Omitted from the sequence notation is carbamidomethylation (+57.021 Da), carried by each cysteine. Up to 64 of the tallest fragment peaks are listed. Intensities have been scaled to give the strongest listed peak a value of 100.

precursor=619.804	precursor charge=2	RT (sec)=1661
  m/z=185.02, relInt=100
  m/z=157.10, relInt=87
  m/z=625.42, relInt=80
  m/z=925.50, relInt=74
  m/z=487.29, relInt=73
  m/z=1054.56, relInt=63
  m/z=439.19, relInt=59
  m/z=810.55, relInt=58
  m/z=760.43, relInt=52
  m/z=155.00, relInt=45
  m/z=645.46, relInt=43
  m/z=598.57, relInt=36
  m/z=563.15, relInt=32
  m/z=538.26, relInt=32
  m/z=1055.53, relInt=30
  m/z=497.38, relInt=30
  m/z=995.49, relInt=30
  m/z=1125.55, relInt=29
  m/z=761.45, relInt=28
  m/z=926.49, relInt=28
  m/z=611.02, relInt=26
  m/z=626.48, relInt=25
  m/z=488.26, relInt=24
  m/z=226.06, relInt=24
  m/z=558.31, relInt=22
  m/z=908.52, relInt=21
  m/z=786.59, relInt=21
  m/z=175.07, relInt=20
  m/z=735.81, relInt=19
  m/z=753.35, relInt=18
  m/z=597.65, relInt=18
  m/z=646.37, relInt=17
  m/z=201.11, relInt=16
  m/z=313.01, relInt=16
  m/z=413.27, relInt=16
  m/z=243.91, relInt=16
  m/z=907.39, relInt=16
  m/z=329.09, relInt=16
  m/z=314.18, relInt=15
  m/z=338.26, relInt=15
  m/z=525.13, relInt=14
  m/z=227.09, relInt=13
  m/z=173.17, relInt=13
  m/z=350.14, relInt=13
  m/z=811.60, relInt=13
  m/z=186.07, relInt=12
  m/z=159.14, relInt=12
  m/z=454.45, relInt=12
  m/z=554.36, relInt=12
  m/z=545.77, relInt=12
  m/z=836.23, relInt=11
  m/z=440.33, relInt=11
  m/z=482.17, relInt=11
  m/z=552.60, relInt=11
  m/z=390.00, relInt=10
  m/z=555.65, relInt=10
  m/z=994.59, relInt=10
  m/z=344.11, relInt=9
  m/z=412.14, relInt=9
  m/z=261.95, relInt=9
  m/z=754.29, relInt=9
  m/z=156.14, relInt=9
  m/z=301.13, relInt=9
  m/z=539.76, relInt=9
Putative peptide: IAEDGQSVTYR
Posterior probability: 50%
Also possible: LAEDGQSVTYR - 50%
These differ only by I and L, which have the same mass.
Precursor neutral mass: 1237.593 Da
Peak identities for the first candidate:
mz,ion
185.02,b2
157.10,a2 or y1-H2O
625.42,y5
925.50,y8
1054.56,y9
439.19,y3
810.55,y7
563.15,y10^2
538.26,y4
1055.53,y9 13C
1125.55,y10
926.49,y8 13C
611.02,precursor-H2O^2
626.48,y5 13C
908.52,y8-NH3
175.07,y1
753.35,y6
338.26,y2
811.60,y7 13C
440.33,y3 13C
754.29,y6 13C

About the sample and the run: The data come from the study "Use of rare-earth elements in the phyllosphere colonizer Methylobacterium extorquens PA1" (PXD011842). Sample: Methylorubrum extorquens PA1. Conditions of this sample: strain: PA1; material: bacterial cells. The protease here was trypsin. Fragmentation was carried out by HCD, with Orbitrap Fusion as the instrument. Fragment masses are of low resolution, good to about 0.5 m/z.